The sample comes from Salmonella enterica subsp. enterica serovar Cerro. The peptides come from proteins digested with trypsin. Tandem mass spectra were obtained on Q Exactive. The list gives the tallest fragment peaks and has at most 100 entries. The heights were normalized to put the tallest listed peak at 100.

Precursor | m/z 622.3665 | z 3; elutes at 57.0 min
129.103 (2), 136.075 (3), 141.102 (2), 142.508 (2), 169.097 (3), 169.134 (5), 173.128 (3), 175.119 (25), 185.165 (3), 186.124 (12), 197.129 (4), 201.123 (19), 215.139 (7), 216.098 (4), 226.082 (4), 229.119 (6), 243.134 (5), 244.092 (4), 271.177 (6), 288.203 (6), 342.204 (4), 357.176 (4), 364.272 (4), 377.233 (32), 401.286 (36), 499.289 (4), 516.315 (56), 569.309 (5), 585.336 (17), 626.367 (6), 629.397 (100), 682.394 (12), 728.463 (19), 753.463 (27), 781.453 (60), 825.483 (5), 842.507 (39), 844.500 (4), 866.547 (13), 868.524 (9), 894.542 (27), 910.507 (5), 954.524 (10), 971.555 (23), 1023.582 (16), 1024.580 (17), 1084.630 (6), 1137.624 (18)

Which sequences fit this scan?
LSLRDPVLENVIDIIR
P(correct): 0.99
Alternatives: nothing close

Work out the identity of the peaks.
175.119 -> y1+, 288.203 -> y2+, 401.286 -> y3+, 516.315 -> y4+, 629.397 -> y5+, 728.463 -> y6+, 842.507 -> y7+, 971.555 -> y8+, 1084.630 -> y9+, 201.123 -> b2+, 585.336 -> b5+, 682.394 -> b6+, 781.453 -> b7+, 894.542 -> b8+, 1023.582 -> b9+, 1137.624 -> b10+, 569.309 -> b10++, 271.177 -> y2-NH3+, 499.289 -> y4-NH3+, 825.483 -> y7-NH3+, 954.524 -> y8-NH3+, 173.128 -> a2+, 753.463 -> a7+, 866.547 -> a8+, 169.134 -> int. PV-CO, 197.129 -> int. PV, 215.139 -> int. LE-CO, 216.098 -> int. EN-CO, 226.082 -> int. EN-H2O, 229.119 -> int. ID, 243.134 -> int. LE, 244.092 -> int. EN, 342.204 -> int. VLE, 357.176 -> int. LEN, 1024.580 -> b9+ M+1

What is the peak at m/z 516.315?
What appears at m/z 516.315 is y4+, namely the last 4 residues (DIIR), charge 1+.